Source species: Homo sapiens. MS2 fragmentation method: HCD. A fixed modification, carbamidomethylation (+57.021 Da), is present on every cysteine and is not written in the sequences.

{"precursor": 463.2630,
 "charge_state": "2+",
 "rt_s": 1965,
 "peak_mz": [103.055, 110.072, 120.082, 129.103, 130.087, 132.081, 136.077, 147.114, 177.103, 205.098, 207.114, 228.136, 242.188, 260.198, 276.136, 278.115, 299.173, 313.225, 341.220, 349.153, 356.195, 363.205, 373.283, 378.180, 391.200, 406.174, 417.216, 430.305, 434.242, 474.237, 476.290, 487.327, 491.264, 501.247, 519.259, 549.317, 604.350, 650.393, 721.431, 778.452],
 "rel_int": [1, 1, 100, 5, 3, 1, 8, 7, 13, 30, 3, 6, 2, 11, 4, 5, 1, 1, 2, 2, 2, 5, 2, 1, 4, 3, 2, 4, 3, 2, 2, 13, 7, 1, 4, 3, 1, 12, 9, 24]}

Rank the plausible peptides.
FGAYGGLLK
Estimated confidence: near certain, 99%

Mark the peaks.
120.082: immonium F; 129.103: y1-H2O+; 130.087: y1-NH3+; 136.077: immonium Y; 147.114: y1+; 177.103: a2+; 205.098: b2+; 228.136: internal GGL; 242.188: y2-H2O+; 260.198: y2+; 276.136: b3+; 278.115: internal YGG; 341.220: internal GGLL; 349.153: internal GAYG; 373.283: y3+; 391.200: internal YGGL; 430.305: y4+; 487.327: y5+; 650.393: y6+; 721.431: y7+; 778.452: y8+

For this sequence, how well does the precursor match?
Since the calculated m/z is 463.2607, the error works out to +4.9 ppm.

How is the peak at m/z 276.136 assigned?
m/z 276.136 is assigned as b3+, that is, the first 3 residues (FGA), charge 1+.

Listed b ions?
b2 and b3.